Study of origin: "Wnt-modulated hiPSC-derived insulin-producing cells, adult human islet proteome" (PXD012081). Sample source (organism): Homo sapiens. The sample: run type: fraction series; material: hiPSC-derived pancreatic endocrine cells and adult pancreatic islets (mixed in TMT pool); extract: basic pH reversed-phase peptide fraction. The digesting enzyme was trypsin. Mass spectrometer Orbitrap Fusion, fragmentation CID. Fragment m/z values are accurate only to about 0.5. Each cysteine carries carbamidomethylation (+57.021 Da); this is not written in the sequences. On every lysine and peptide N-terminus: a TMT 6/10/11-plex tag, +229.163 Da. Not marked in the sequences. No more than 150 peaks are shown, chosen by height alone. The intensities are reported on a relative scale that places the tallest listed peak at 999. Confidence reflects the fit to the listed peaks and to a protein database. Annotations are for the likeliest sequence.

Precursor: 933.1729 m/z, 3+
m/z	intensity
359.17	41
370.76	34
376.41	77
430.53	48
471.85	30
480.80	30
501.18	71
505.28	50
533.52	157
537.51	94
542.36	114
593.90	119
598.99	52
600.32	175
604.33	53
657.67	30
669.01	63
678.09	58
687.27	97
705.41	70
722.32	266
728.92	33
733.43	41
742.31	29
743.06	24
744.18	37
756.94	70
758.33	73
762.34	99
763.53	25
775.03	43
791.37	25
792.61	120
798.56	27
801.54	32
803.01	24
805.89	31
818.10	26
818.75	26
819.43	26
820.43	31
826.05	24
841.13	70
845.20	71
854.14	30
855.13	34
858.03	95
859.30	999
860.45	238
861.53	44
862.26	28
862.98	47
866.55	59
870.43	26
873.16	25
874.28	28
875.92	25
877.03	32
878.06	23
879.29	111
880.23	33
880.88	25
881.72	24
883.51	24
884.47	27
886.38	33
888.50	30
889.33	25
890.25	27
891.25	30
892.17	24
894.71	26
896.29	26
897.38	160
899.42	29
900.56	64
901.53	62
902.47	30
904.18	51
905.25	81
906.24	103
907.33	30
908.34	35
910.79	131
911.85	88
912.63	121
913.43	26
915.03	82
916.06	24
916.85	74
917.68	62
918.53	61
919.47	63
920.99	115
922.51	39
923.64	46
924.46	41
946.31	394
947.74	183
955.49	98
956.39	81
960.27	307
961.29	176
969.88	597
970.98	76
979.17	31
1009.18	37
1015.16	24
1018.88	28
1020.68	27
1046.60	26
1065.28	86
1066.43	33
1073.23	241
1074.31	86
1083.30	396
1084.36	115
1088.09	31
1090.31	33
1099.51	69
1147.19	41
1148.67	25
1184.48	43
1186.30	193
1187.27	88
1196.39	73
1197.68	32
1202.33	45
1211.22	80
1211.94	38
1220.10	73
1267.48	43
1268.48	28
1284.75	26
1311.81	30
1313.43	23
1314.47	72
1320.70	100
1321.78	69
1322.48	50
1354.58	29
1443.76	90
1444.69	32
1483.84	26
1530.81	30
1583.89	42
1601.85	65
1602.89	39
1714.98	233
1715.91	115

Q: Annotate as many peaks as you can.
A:
604.33 y3
762.34 y5
859.30 y6
946.31 y7
1083.30 y8
542.36 y8++
1196.39 y9
1267.48 y10
1354.58 y11
501.18 b3
600.32 b4
758.33 b6
845.20 b7
960.27 b8
1073.23 b9
1186.30 b10
593.90 b10++
1314.47 b11
1443.76 b12
722.32 b12++
858.03 b15++
969.88 b17++
1065.28 y8-H2O
687.27 b5 or y4-H2O
1211.22 y22-H2O++ or b22++
763.53 y5 isotope
860.45 y6 isotope
961.29 b8 isotope
1074.31 b9 isotope
1084.36 y8 isotope
1187.27 b10 isotope
1268.48 y10 isotope
1444.69 b12 isotope

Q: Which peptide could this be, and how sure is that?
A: EAAVSASDILQESAIHSPGTVEK, 99%

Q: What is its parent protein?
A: Protein CUSTOS (CUSTOS, Q96C57), residues 163 to 185.

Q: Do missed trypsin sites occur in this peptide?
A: There are none.

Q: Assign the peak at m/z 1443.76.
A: At m/z 1443.76 the ion is b12, which denotes the first 12 residues (EAAVSASDILQE), charge 1+.

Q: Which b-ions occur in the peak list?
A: b3, b4, b6, b7, b8, b9, b10, b11, b12, b15 and b17.